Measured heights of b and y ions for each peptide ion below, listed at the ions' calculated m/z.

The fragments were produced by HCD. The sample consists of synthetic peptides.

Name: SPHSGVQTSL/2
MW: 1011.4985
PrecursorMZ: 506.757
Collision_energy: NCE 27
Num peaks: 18
110.071 7 imm H
132.102 53 y1
185.092 6 b2
219.134 100 y2
283.140 2 b6^2
320.182 22 y3
322.151 12 b3
347.169 29 b7^2
397.693 27 b8^2
409.183 6 b4
441.209 36 b9^2
448.240 4 y4
466.204 5 b5
565.273 48 b6
693.331 91 b7
794.379 66 b8
828.421 2 y8
881.411 36 b9

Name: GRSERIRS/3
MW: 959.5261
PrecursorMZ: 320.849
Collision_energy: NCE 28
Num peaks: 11
106.050 4 y1
214.130 11 b2
262.151 27 y2
266.172 22 y4^2
293.656 47 b5^2
301.162 96 b3
330.693 44 y5^2
350.198 9 b6^2
374.209 100 y6^2
375.235 38 y3
430.204 22 b4

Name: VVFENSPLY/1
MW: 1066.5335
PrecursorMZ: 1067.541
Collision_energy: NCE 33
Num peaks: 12
182.081 2 y1
199.144 34 b2
295.165 18 y2
346.213 25 b3
392.218 100 y3
475.255 17 b4
479.250 27 y4
589.298 9 b5
593.293 3 y5
676.330 20 b6
773.383 3 b7
886.467 2 b8

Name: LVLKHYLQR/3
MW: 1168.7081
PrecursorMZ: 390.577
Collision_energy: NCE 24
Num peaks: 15
175.119 4 y1
213.160 15 b2
290.166 3 y4^2
296.202 2 b5^2
303.178 8 y2
358.696 48 y5^2
416.262 13 y3
422.743 25 y6^2
479.285 100 y7^2
528.819 65 y8^2
579.325 27 y4
591.398 2 b5
716.384 45 y5
754.461 2 b6
844.479 5 y6

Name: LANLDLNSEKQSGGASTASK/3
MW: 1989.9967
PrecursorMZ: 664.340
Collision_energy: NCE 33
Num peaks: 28
147.113 18 y1
185.128 88 b2
234.145 44 y2
299.171 76 b3
305.182 31 y3
406.230 23 y4
412.255 7 b4
493.262 29 y5
511.267 14 y11^2
527.282 10 b5
564.299 7 y6
575.789 2 y12^2
619.305 20 y13^2
621.320 19 y7
676.326 40 y14^2
678.342 49 y8
732.868 65 y15^2
765.374 78 y9
790.382 100 y16^2
846.924 42 y17^2
893.432 44 y10
903.945 83 y18^2
939.464 49 y19^2
1021.527 27 y11
1150.570 10 y12
1237.602 16 y13
1351.645 12 y14
1579.756 2 y16

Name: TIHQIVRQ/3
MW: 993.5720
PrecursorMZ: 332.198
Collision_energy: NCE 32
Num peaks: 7
147.076 9 y1
303.178 34 y2
352.198 14 b3
390.727 39 y6^2
402.246 52 y3
515.330 80 y4
643.389 100 y5

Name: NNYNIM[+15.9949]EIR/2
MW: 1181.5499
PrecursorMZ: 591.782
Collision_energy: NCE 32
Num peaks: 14
175.119 36 y1
229.093 100 b2
288.203 43 y2
339.186 4 y5^2
392.156 31 b3
417.246 31 y3
477.739 4 y7^2
506.199 5 b4
564.281 58 y4
619.283 3 b5
677.365 38 y5
791.408 66 y6
954.471 40 y7
1068.514 2 y8

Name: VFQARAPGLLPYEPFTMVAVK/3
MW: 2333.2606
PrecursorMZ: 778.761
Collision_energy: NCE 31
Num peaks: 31
147.113 7 y1
246.181 5 y2
247.144 5 b2
317.218 9 y3
375.203 3 b3
398.225 1 y7^2
414.230 2 b8^2
416.287 8 y4
446.752 11 y8^2
470.772 9 b9^2
527.314 5 b10^2
547.327 6 y5
575.840 3 b11^2
602.341 8 b5
641.331 23 y11^2
648.375 11 y6
673.378 7 b6
697.873 1 y12^2
795.443 6 y7
827.452 18 b8
892.496 85 y8
894.478 7 b16^2
940.536 80 b9
980.540 3 y18^2
1021.539 24 y9
1044.569 2 y19^2
1053.620 100 b10
1184.602 15 y10
1281.655 40 y11
1313.736 2 b12
1442.779 5 b13

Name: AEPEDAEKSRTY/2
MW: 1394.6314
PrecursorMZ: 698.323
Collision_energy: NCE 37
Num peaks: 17
182.081 2 y1
201.087 23 b2
283.129 4 y2
427.722 8 y7^2
439.230 9 y3
485.235 16 y8^2
526.262 40 y4
542.209 10 b5
549.757 21 y9^2
598.283 100 y10^2
654.357 53 y5
662.804 2 y11^2
783.400 46 y6
854.437 79 y7
969.464 99 y8
1098.506 64 y9
1195.559 68 y10

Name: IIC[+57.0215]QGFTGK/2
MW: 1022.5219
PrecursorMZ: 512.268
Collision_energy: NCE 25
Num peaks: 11
204.134 4 y2
227.175 32 b2
305.182 5 y3
387.206 7 b3
399.184 29 y7^2
452.250 2 y4
455.726 17 y8^2
509.272 12 y5
637.330 12 y6
797.361 100 y7
910.445 12 y8

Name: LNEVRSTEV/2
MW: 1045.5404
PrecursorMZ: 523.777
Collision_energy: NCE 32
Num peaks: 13
118.086 29 y1
228.134 37 b2
247.129 4 y2
357.177 11 b3
435.209 1 y4
591.310 35 y5
612.346 5 b5
690.378 56 y6
699.378 3 b6
800.426 17 b7
819.421 100 y7
929.469 26 b8
933.464 85 y8